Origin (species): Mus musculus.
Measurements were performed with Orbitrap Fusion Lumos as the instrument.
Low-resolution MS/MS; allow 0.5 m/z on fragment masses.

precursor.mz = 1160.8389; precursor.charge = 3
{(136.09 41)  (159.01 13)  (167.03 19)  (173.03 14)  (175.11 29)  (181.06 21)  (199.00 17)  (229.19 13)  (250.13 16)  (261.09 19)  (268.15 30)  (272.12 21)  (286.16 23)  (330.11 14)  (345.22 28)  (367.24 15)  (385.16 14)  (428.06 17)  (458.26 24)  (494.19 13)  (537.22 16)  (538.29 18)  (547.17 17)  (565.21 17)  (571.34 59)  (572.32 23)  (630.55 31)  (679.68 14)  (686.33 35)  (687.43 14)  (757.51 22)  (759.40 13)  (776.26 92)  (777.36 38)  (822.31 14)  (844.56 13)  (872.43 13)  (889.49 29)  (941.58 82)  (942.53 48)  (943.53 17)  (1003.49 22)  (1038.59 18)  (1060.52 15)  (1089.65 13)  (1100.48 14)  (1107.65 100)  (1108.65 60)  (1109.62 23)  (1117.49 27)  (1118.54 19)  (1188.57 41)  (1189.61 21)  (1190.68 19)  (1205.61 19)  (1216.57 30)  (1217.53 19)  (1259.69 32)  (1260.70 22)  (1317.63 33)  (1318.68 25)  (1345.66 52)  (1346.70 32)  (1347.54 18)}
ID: RDTSSNDINGGVEPT[Phospho]PSTVST[Phospho]PS[Phospho]PSADLLGLR
How sure: doubtful
Next best: RDTSSNDINGGVEPTPSTVS[Phospho]T[Phospho]PS[Phospho]PSADLLGLR - doubtful; RDTSSNDINGGVEPT[Phospho]PSTVS[Phospho]TPS[Phospho]PSADLLGLR - doubtful; RDTSSNDINGGVEPTPS[Phospho]TVST[Phospho]PS[Phospho]PSADLLGLR - doubtful
Too few site-determining ions to place the modification firmly.
Measured neutral mass: 3479.495 Da
Labelled peaks (first sequence):
  175.11 y1
  345.22 y3
  458.26 y4
  571.34 y5
  286.16 y5 2+
  686.33 y6
  757.51 y7
  844.56 y8
  941.58 y9
  1205.61 y11
  272.12 b2
  547.17 b5
  776.26 b7
  889.49 b8
  1003.49 b9
  1060.52 b10
  1117.49 b11
  1216.57 b12
  1345.66 b13
  1107.65 y11-H3PO4
  1100.48 b11-NH3
  1089.65 b21-H3PO4 2+
  1317.63 a13
  1188.57 y11-NH3 or a12
  572.32 y5 isotope
  687.43 y6 isotope
  777.36 b7 isotope
  942.53 y9 isotope
  1108.65 y11-H3PO4 isotope
  1118.54 b11 isotope
  1217.53 b12 isotope
  1346.70 b13 isotope